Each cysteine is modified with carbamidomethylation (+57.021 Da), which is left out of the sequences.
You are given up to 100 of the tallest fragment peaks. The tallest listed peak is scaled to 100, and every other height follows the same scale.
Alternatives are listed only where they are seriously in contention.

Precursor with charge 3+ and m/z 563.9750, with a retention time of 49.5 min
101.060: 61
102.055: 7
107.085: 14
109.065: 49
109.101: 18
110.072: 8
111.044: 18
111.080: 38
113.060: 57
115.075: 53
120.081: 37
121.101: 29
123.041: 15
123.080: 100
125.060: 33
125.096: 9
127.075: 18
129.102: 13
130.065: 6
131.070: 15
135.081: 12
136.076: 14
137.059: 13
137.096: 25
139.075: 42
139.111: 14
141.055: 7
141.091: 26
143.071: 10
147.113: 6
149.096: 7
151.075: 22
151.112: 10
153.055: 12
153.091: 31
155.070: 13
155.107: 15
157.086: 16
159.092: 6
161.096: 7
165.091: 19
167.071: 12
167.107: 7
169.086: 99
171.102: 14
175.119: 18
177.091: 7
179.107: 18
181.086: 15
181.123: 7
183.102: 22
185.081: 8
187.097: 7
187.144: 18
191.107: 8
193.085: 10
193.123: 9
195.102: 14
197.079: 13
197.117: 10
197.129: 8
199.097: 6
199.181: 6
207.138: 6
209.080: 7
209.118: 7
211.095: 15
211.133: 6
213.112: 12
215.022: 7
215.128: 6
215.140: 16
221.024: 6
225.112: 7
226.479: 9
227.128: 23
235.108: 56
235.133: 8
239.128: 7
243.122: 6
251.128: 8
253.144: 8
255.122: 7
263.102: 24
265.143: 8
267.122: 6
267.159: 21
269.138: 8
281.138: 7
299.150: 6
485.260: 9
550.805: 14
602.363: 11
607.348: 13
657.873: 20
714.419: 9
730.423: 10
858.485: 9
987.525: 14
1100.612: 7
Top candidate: DFLTLLEQQGELKR (good)
PTMs: none; Calculated monoisotopic mass: 1688.9097 Da; Matched intensity: 15%
Matched peaks: 102.06 is imm. E, 120.08 is imm. F, 175.12 is y1, 235.11 is a2, 263.10 is b2, 485.26 is y8-H2O++, 550.81 is y9++, 602.36 is y5, 607.35 is y10++, 657.87 is y11++, 714.42 is y12++, 730.42 is y6, 858.49 is y7, 987.53 is y8, 1100.61 is y9

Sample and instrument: The proteins underwent trypsin digestion. Instrument and fragmentation method: Orbitrap Exploris 480, HCD.